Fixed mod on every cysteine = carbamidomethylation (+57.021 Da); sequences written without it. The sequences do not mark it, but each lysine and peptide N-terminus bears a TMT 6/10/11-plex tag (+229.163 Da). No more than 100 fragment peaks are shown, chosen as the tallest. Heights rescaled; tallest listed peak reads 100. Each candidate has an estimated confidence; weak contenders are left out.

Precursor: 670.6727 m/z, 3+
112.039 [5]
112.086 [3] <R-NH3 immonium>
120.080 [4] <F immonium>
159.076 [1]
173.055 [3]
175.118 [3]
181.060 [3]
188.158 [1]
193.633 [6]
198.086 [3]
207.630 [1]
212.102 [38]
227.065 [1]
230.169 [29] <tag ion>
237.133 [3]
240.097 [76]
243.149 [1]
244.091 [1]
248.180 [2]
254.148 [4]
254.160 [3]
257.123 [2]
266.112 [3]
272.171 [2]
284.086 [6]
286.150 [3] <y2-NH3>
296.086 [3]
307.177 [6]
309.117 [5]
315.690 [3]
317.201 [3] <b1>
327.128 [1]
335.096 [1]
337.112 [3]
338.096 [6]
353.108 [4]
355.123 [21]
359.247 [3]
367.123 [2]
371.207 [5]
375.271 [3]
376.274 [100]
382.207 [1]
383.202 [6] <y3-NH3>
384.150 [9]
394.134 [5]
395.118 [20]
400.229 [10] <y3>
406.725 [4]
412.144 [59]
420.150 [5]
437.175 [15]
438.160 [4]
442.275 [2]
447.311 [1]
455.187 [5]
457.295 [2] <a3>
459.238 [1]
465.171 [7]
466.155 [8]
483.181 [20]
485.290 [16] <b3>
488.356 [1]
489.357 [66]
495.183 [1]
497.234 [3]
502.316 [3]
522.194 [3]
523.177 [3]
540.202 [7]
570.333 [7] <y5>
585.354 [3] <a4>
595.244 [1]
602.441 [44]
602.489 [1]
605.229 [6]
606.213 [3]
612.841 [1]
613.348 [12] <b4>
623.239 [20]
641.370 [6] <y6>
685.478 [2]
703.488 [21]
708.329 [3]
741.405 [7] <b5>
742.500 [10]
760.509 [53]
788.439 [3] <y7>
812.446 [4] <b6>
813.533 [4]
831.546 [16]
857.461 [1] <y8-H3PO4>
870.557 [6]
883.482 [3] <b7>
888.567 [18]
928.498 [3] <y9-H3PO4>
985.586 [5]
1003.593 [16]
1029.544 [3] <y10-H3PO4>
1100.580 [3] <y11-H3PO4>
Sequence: SPAQQAATAS[Phospho]FAGLPRQ
Probability: 0.80
Alternatives: SPAQQAAT[Phospho]ASFAGLPRQ 0.10
Localization is not certain.
Protein match: Uncharacterized protein (CHLRE_08g375050v5, A8IZF3); Residues: 271-287

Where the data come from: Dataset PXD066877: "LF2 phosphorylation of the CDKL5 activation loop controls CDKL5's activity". The sample originates from Chlamydomonas reinhardtii. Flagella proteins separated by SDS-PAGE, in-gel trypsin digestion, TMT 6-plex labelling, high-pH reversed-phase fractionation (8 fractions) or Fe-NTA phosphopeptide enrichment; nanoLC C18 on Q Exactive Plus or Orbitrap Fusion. Protein cleavage by trypsin. How were the ions fragmented? By HCD.